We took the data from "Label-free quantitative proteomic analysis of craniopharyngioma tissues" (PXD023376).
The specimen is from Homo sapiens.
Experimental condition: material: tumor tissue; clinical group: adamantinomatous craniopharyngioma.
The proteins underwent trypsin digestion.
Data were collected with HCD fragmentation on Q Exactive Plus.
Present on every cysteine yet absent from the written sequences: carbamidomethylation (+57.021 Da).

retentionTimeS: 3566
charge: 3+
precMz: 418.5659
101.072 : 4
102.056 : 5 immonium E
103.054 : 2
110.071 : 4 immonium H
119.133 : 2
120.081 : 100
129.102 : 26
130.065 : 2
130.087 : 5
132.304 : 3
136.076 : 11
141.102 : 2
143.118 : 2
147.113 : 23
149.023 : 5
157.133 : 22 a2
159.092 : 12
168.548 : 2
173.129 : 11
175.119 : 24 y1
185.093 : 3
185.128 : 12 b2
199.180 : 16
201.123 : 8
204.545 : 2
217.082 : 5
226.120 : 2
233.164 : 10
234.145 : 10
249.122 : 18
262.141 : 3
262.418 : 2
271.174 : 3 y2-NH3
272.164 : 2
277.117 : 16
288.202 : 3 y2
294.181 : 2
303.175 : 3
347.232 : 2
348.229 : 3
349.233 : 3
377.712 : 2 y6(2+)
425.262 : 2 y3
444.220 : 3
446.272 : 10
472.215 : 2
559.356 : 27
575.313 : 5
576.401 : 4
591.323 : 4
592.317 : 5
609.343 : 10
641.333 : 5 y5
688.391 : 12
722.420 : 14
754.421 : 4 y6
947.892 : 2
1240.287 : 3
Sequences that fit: {"ALVSELSEHLR": 0.99}
Mods: none; Mass error: -1.3 ppm; Share of listed intensity explained: 17%; Bond coverage: 6 of 10; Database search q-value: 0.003; From protein: F-BAR and double SH3 domains protein 1 (FCHSD1, Q86WN1); Location: 236-246; Precursor neutral mass: 1252.676 Da; Order taken from the database: A1-L2, V3-E5, S7-E8